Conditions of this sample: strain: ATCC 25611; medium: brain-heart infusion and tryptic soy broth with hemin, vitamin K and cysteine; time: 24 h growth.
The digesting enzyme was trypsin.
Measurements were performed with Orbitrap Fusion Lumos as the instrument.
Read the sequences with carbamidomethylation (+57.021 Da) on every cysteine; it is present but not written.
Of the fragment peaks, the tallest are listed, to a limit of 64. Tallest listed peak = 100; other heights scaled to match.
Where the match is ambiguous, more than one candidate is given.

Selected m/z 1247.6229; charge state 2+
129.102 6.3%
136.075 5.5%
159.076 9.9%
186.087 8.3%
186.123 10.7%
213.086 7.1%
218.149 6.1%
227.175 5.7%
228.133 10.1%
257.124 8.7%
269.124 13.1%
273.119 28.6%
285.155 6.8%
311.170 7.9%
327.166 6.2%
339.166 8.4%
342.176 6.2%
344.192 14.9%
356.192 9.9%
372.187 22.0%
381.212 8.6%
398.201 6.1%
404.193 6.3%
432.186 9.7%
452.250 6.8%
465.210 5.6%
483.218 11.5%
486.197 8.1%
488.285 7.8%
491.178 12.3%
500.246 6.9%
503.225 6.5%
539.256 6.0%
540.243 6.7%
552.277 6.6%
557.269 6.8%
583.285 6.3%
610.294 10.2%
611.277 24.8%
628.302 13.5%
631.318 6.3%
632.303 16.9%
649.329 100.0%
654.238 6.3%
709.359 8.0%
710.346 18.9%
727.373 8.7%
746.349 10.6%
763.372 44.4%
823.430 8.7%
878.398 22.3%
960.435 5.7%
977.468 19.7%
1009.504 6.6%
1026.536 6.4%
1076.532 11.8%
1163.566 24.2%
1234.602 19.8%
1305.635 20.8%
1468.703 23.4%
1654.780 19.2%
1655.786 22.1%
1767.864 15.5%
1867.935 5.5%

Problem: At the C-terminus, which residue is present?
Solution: Lysine, written K.

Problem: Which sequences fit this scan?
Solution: SANVQGAVLWYAASVVDNPGNYAK [0.99]

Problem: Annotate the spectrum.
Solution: 218.15 = y_2, 381.21 = y_3, 552.28 = y_5, 649.33 = y_6, 763.37 = y_7, 878.40 = y_8, 977.47 = y_9, 1076.53 = y_10, 1163.57 = y_11, 1234.60 = y_12, 1305.64 = y_13, 1468.70 = y_14, 1654.78 = y_15, 1767.86 = y_16, 159.08 = b_2, 273.12 = b_3, 372.19 = b_4, 500.25 = b_5, 557.27 = b_6, 628.30 = b_7, 727.37 = b_8, 1026.54 = b_10, 129.10 = y_1-H2O, 632.30 = y_6-NH3, 746.35 = y_7-NH3, 960.44 = y_9-NH3, 483.22 = b_5-NH3, 539.26 = b_6-H2O, 540.24 = b_6-NH3, 610.29 = b_7-H2O, 611.28 = b_7-NH3, 709.36 = b_8-H2O, 710.35 = b_8-NH3, 823.43 = b_9-NH3, 1009.50 = b_10-NH3, 344.19 = a_4, 186.09 = internal AN, 228.13 = internal VQ, 257.12 = internal QGA, 269.12 = internal NPG, 285.16 = internal ANV, 342.18 = internal NVQ, 356.19 = internal VQGA, 432.19 = internal PGNY, 503.23 = internal PGNYA, 136.08 = imm(Y), 1655.79 = y_15 M+1

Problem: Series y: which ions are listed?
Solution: y2, y3, y5, y6, y7, y8, y9, y10, y11, y12, y13, y14, y15 and y16.

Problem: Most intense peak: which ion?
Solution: m/z 649.329 is identified as y_6, representing the last 6 residues (PGNYAK), charge 1+.

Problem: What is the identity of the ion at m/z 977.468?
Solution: m/z: 977.468 | Ion: y_9 | Description: the last 9 residues (VDNPGNYAK), charge 1+

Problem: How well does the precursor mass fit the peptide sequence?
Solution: The error is +1.0 ppm relative to the theoretical m/z of 1247.6217.